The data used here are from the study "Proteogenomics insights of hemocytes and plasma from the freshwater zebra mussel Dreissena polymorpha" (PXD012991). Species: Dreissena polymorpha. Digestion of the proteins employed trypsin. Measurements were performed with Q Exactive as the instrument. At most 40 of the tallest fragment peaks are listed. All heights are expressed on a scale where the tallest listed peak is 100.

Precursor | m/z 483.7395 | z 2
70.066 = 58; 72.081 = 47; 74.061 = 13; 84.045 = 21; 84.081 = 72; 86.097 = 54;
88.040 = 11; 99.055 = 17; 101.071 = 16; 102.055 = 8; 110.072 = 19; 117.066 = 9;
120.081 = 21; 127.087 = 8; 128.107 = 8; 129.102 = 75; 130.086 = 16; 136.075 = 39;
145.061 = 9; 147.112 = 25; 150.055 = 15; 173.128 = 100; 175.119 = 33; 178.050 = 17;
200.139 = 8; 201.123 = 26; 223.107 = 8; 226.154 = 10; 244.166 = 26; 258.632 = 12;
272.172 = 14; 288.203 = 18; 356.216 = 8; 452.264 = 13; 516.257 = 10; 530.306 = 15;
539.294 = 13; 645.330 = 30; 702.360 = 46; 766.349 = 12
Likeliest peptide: TVYSPPM[+15.9949]R
Posterior probability: 95%
Alternative assignments: none
Calculated mass: 965.4641 Da
Intensity explained: 40%
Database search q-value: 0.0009
Neutral mass: 965.464 Da
Order not shown by the fragments: T1-V2, Y3-S4
Peak assignments:
- 70.07: imm(P)
- 72.08: imm(V)
- 74.06: a1
- 136.08: imm(Y)
- 173.13: a2
- 175.12: y1
- 201.12: b2
- 258.63: y4(2+)
- 516.26: y4
- 539.29: y5-CH4SO
- 645.33: b6
- 766.35: y6